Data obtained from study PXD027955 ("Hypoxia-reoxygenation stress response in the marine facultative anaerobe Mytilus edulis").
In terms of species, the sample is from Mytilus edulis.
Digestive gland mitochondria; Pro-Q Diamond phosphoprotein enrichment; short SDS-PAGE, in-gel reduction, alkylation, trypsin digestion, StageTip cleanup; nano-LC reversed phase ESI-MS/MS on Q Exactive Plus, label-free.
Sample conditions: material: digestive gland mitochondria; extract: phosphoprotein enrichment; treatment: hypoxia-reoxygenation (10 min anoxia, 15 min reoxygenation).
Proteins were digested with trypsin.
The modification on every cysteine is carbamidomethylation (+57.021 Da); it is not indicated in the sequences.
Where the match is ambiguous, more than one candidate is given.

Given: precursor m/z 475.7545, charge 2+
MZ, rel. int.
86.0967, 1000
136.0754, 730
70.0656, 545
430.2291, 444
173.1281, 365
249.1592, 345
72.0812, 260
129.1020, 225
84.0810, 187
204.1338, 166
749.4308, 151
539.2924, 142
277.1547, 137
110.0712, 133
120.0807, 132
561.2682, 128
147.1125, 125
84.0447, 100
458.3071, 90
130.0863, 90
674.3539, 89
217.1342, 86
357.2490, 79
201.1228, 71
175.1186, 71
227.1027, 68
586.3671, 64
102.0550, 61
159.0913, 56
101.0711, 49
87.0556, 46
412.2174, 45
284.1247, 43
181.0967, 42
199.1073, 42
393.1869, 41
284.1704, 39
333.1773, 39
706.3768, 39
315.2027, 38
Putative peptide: LYIMPEGK - almost certain, 99%
Chemical formula: C44H71N9O12S; Calculated monoisotopic mass: 949.4943 Da; Intensity explained: 70%; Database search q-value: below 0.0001; Protein: BPHL (MEDL_25246, A0A8S3RQD6); Protein's organism: Mytilus edulis; Precursor neutral mass: 949.494 Da; Residues the ladder does not order: L1-Y2
Peak annotations:
- 70.07: imm. P
- 84.04: imm. E-H2O
- 84.08: imm. K-NH3
- 86.10: imm. L/I
- 102.06: imm. E
- 129.10: y1-H2O
- 130.09: y1-NH3
- 136.08: imm. Y
- 147.11: y1
- 199.11: internal PE-CO
- 204.13: y2
- 227.10: internal PE
- 249.16: a2
- 277.15: b2
- 284.12: internal PEG
- 333.18: y3
- 412.22: y4-H2O
- 430.23: y4
- 561.27: y5
- 674.35: y6